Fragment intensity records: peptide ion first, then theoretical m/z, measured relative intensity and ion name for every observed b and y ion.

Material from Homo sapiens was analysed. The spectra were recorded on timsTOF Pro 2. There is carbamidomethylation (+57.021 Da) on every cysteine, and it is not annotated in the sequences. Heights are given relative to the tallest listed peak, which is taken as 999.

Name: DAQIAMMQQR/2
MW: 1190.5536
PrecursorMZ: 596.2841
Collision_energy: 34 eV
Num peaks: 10
303.178 151 y_2
315.130 642 b_3
428.214 444 b_4
431.236 531 y_3
499.251 301 b_5
562.277 404 y_4
693.317 420 y_5
764.354 999 y_6
877.438 738 y_7
1005.497 452 y_8

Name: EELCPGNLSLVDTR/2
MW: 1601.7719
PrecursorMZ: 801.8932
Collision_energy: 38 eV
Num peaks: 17
259.092 999 b_2
276.167 663 y_2
372.177 722 b_3
391.194 588 y_3
490.262 495 y_4
532.207 168 b_4
603.346 453 y_5
690.378 772 y_6
800.324 495 b_7
803.462 688 y_7
913.408 453 b_8
917.505 403 y_8
974.527 881 y_9
1000.440 588 b_9
1071.579 378 y_10
1231.610 462 y_11
1327.620 76 b_12

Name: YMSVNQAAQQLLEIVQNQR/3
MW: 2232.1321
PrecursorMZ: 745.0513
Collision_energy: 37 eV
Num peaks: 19
295.111 474 b_2
382.143 363 b_3
417.220 407 y_3
481.212 496 b_4
545.279 814 y_4
595.254 429 b_5
644.347 999 y_5
723.313 444 b_6
757.432 570 y_6
794.350 474 b_7
865.387 562 b_8
886.474 807 y_7
993.446 385 b_9
999.558 940 y_8
1112.642 274 y_9
1121.504 326 b_10
1234.589 318 b_11
1240.701 215 y_10
1368.759 178 y_11

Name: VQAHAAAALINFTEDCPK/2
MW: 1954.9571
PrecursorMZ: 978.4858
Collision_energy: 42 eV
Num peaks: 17
299.171 691 b_3
404.196 999 y_3
436.230 542 b_4
507.267 627 b_5
519.223 510 y_4
578.305 96 b_6
648.266 478 y_5
649.342 627 b_7
720.379 542 b_8
833.463 191 b_9
896.382 308 y_7
946.547 372 b_10
1010.425 138 y_8
1123.509 330 y_9
1236.593 500 y_10
1378.667 106 y_12
1449.704 96 y_13

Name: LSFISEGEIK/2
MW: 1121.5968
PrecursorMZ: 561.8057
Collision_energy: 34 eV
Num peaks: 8
348.192 424 b_3
446.261 596 y_4
461.276 626 b_4
575.304 646 y_5
662.336 999 y_6
775.420 596 y_7
922.488 596 y_8
1009.520 101 y_9

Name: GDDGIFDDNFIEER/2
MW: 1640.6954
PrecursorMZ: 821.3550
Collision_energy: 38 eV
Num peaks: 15
288.083 267 b_3
304.162 286 y_2
345.104 605 b_4
433.204 579 y_3
458.188 234 b_5
546.288 394 y_4
605.257 36 b_6
693.357 225 y_5
720.284 133 b_7
807.400 573 y_6
922.427 199 y_7
1037.453 384 y_8
1184.522 999 y_9
1297.606 156 y_10
1354.627 88 y_11

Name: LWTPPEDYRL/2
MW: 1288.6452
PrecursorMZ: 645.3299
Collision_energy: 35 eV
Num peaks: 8
288.203 349 y_2
451.266 315 y_3
566.293 355 y_4
595.324 537 b_5
695.336 295 y_5
792.389 416 y_6
889.441 999 y_7
990.489 121 y_8

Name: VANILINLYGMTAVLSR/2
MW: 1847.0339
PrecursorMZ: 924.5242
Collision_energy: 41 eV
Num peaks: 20
285.156 495 b_3
375.235 655 y_3
398.240 999 b_4
474.303 479 y_4
511.324 327 b_5
545.341 462 y_5
624.408 856 b_6
646.388 546 y_6
738.451 327 b_7
777.429 739 y_7
834.450 722 y_8
851.535 537 b_8
997.514 663 y_9
1014.598 453 b_9
1071.620 336 b_10
1110.598 336 y_10
1202.660 512 b_11
1224.641 327 y_11
1337.725 151 y_12
1450.809 227 y_13